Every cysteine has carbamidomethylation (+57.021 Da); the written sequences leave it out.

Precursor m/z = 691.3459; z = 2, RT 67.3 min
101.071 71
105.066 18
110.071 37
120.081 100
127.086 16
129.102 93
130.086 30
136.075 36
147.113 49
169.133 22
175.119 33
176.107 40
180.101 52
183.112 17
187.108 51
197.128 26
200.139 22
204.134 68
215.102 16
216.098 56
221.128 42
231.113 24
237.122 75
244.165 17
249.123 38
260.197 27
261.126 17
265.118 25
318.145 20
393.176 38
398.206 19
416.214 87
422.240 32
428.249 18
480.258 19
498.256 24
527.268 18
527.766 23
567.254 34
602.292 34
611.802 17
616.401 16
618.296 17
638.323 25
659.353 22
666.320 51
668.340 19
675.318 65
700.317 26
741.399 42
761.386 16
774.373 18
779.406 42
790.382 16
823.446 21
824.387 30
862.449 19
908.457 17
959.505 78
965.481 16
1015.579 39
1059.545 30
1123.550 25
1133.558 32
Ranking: {"FTSSPGLSTEDLK": 0.90}
Modified residues: none | Elemental formula: C60H96N14O23 | Mass error: -0.0 ppm | Bond coverage: 5 of 12 | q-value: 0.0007 | Species: Mus musculus | Neutral mass: 1380.677 Da
Fragment annotation:
120.08 F immonium
129.10 y1-H2O
959.51 y9
675.32 y6-NH3
147.11 y1
221.13 a2
249.12 b2
1133.56 y11
130.09 y1-NH3
260.20 y2
231.11 b2-H2O
318.15 b3-H2O
862.45 y8
480.26 y9++

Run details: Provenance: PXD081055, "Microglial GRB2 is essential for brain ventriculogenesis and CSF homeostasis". This one is from Mus musculus. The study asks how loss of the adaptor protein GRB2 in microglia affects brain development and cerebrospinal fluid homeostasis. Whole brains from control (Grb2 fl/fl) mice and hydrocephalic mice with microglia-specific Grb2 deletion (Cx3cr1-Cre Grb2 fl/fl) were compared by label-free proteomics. Sample conditions: material: whole brain; genotype: wild type (Grb2 fl/fl control). enzyme=trypsin. Data were collected with HCD fragmentation on Q Exactive Plus.